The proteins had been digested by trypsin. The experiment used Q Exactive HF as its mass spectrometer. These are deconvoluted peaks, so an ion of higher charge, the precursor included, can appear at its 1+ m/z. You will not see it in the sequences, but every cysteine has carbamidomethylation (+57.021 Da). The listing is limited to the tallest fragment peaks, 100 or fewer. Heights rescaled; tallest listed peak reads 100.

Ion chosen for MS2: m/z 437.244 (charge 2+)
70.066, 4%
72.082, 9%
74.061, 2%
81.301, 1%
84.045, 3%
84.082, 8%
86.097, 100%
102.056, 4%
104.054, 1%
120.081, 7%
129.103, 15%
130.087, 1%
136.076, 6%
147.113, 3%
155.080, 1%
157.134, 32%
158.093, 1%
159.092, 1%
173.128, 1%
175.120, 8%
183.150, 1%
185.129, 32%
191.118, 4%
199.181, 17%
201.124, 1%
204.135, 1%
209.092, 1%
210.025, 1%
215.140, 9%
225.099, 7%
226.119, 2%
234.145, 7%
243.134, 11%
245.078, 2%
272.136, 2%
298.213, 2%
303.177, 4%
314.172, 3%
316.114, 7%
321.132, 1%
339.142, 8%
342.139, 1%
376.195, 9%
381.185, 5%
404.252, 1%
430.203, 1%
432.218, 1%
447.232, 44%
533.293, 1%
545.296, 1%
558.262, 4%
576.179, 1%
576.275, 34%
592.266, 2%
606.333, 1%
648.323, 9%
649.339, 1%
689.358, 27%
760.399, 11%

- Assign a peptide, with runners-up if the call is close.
  LALEASNR, 99%

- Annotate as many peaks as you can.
  immonium E-H2O: 84.045
immonium L/I: 86.097
immonium E: 102.056
a2: 157.134
y1-NH3: 158.093
y1: 175.120
b2: 185.129
internal LE-CO: 215.140
internal LE: 243.134
y2-NH3: 272.136
b3: 298.213
internal ALE: 314.172
y3: 376.195
y4-NH3: 430.203
y4: 447.232
y5-H2O: 558.262
y5: 576.275
y6: 689.358
y7: 760.399

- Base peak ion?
  m/z 86.097 is assigned as immonium L/I, that is, the immonium ion of leucine or isoleucine.